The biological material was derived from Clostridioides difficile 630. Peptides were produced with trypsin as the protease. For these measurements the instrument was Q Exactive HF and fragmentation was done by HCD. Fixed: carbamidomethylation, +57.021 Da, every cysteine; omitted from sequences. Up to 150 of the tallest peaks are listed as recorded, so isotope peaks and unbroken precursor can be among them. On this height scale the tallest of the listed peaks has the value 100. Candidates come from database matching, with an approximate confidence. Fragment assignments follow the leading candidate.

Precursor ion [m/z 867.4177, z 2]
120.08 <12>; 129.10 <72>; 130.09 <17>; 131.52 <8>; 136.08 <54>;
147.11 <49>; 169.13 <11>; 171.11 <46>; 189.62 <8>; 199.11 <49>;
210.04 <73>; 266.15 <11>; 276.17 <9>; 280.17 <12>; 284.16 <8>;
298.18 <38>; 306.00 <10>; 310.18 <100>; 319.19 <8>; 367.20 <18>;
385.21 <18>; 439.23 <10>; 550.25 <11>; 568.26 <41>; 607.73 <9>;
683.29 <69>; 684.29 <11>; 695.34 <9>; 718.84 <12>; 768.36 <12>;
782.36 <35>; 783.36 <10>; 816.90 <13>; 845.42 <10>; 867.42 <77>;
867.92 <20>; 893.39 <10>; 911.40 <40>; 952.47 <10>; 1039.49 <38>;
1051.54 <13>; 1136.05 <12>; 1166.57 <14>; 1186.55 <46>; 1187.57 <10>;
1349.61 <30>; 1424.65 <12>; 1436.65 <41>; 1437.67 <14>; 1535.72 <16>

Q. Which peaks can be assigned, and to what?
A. y(1) +K = 147.11, y(2) +Y = 310.18, y(3) +E = 439.23, y(4) +E = 568.26, y(5) +N[Deamidated] = 683.29, y(6) +V = 782.36, y(7) +E = 911.40, y(8) +K = 1039.49, y(9) +F = 1186.55, y(10) +Y = 1349.61, y(11) +S = 1436.65, y(11)++ = 718.84, y(12) +V = 1535.72, y(12)++ = 768.36, y(13)++ +P = 816.90, b(2) +TP = 199.11, b(3) +V = 298.18, b(4) +S = 385.21, b(6) +YF = 695.34, b(8) +KE = 952.47, b(9) +V = 1051.54, b(10) +N[Deamidated] = 1166.57, b(12) +EE = 1424.65, y(1)-H2O = 129.10, y(1)-NH3 = 130.09, y(4)-H2O = 550.25, y(7)-H2O = 893.39, b(3)-H2O = 280.17, b(4)-H2O = 367.20, a(2) = 171.11, int PVS-H2O = 266.15, int FK = 276.17, int PVS = 284.16, F immonium = 120.08, Y immonium = 136.08, y(5) M+1 = 684.29, y(6) M+1 = 783.36

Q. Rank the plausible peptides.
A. TPVSYFKEVN[Deamidated]EEYK
Probability correct: 0.99

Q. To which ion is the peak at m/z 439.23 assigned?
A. The ion y(3) gives the peak at m/z 439.23; it corresponds to the last 3 residues (EYK), charge 1+.

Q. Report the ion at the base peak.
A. What appears at m/z 310.18 is y(2), namely the last 2 residues (YK), charge 1+.